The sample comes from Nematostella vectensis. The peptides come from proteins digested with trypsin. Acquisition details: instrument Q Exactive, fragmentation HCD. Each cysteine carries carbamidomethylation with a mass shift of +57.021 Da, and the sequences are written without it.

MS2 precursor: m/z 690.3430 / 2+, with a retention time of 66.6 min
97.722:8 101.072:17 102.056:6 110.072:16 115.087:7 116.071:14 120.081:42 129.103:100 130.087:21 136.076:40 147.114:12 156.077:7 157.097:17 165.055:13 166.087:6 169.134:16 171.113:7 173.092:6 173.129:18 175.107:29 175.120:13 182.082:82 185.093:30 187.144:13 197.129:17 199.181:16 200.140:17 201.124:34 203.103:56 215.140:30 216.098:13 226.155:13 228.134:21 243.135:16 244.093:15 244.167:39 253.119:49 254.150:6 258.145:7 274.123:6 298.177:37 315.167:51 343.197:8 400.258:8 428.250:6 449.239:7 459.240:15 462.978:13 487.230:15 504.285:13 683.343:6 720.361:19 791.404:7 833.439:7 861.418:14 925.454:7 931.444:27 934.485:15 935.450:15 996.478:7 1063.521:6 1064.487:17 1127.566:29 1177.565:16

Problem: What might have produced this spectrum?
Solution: TTLEDGKADPVAY
Confidence in the match: very high, 99%
Not ruled out: n/a

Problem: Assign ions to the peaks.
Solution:
| m/z | ion |
|---|---|
| 182.082 | y1 |
| 253.119 | y2 |
| 449.239 | y4 |
| 935.450 | y9 |
| 1064.487 | y10 |
| 1177.565 | y11 |
| 203.103 | b2 |
| 931.444 | b9 |
| 1127.566 | b11 |
| 185.093 | b2-H2O |
| 298.177 | b3-H2O |
| 175.107 | a2 |
| 315.167 | internal KAD |
| 102.056 | imm E |
| 136.076 | imm Y |

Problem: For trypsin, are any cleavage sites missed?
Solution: The number of missed sites is 1: after K7.

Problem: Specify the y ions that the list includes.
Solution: y1, y2, y4, y9, y10 and y11.

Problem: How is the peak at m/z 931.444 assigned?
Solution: Peak m/z 931.444 -> b9: the first 9 residues (TTLEDGKAD), charge 1+.

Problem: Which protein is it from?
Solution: Probable glutamine--tRNA ligase (NEMVEDRAFT_v1g167786, A7S8N2), residues 406 to 418.